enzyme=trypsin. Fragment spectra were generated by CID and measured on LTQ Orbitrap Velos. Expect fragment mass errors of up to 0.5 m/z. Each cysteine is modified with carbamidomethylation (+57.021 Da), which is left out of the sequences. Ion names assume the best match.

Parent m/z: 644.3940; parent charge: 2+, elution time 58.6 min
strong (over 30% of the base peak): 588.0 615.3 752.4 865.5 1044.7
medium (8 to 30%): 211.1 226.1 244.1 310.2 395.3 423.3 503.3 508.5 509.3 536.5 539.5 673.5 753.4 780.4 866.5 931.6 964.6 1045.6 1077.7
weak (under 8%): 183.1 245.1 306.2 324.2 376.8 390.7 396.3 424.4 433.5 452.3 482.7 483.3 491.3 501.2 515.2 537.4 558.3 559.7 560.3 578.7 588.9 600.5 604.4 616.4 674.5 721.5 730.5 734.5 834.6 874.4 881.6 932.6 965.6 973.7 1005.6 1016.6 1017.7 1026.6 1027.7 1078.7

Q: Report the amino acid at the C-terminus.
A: K = lysine.

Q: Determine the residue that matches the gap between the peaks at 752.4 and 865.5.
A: The difference is 113.1, which corresponds to leucine or isoleucine (L/I), residue mass 113.1.

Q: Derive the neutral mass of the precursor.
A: Using (m/z − 1.00728) × 2, the mass is 1286.773 Da.

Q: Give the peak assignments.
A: 244.1 = y2, 501.2 = y5, 558.3 = y6, 615.3 = y7, 752.4 = y8, 376.8 = y8^2, 865.5 = y9, 964.6 = y10, 1077.7 = y11, 539.5 = y11^2, 588.0 = y12^2, 211.1 = b2, 324.2 = b3, 423.3 = b4, 536.5 = b5, 673.5 = b6, 730.5 = b7, 874.4 = b9, 931.6 = b10, 1044.7 = b11, 226.1 = y2-H2O, 483.3 = y5-H2O, 734.5 = y8-H2O, 306.2 = b3-H2O, 1026.6 = b11-H2O, 183.1 = a2, 395.3 = a4, 508.5 = a5, 1016.6 = a11, 424.4 = b4 isotope, 537.4 = b5 isotope, 616.4 = y7 isotope, 674.5 = b6 isotope, 753.4 = y8 isotope, 866.5 = y9 isotope, 932.6 = b10 isotope, 965.6 = y10 isotope, 1027.7 = b11-H2O isotope, 1045.6 = b11 isotope, 1078.7 = y11 isotope

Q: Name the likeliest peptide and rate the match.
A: {"IPLVLHGGSGIPK": "secure, 99%"}

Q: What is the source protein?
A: Fructose-bisphosphate aldolase (fba, Q602D6, Mesomycoplasma hyopneumoniae), residues 202 to 214.

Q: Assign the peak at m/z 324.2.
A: The ion observed at m/z 324.2 is b3. It represents the first 3 residues (IPL), charge 1+.